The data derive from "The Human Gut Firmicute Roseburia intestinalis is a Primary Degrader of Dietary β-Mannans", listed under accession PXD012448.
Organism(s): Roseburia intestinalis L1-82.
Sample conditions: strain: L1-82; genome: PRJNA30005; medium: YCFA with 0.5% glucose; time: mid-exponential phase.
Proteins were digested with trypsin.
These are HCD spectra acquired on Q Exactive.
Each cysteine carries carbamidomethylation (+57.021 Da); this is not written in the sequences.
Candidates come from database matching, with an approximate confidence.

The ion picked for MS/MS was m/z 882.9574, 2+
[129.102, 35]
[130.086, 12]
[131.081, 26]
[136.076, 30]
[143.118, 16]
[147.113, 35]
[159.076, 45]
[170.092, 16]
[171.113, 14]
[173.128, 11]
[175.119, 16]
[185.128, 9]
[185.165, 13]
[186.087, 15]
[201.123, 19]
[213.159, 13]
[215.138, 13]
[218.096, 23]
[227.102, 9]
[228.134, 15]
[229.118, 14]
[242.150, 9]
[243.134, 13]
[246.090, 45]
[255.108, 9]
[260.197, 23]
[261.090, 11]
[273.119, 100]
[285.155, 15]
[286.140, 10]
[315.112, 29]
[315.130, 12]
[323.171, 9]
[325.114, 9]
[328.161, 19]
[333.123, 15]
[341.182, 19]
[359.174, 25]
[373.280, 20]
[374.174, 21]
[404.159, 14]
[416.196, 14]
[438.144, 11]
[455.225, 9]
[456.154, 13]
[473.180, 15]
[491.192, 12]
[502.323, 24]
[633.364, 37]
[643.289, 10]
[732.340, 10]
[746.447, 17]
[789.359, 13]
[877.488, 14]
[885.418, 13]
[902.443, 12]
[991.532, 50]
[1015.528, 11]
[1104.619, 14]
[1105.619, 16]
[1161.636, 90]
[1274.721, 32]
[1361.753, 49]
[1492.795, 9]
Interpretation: SANMSLGINMLMELLK
P(correct): 0.99
Lower-ranked matches: none close
Elemental formula: C75H133N19O23S3
Theoretical neutral mass: 1763.8984 Da
Matched intensity: 77%
Bond coverage: 14 of 15
Source protein: 4-hydroxy-tetrahydrodipicolinate reductase (dapB, C7GAJ2)
Position in protein: 129-144
Precursor neutral mass: 1763.900 Da
Identified fragments:
129.102 y1-H2O+
130.086 y1-NH3+
131.081 a2+
143.118 int. LG-CO
147.113 y1+
159.076 b2+
171.113 int. LG
173.128 int. SL-CO
186.087 int. AN
201.123 int. SL
215.138 int. EL-CO
218.096 int. NM-CO
228.134 int. IN
243.134 int. EL
246.090 int. NM
255.108 b3-H2O+
260.197 y2+
261.090 int. ME
273.119 b3+
285.155 int. GIN
315.112 int. NMS-H2O
333.123 int. NMS
359.174 int. INM
373.280 y3+
374.174 int. LME
404.159 b4+
416.196 int. GINM
473.180 b5-H2O+
491.192 b5+
502.323 y4+
633.364 y5+
643.289 b7-H2O+
746.447 y6+
877.488 y7+
991.532 y8+
1104.619 y9+
1105.619 y9+ iso1
1161.636 y10+
1274.721 y11+
1361.753 y12+
1492.795 y13+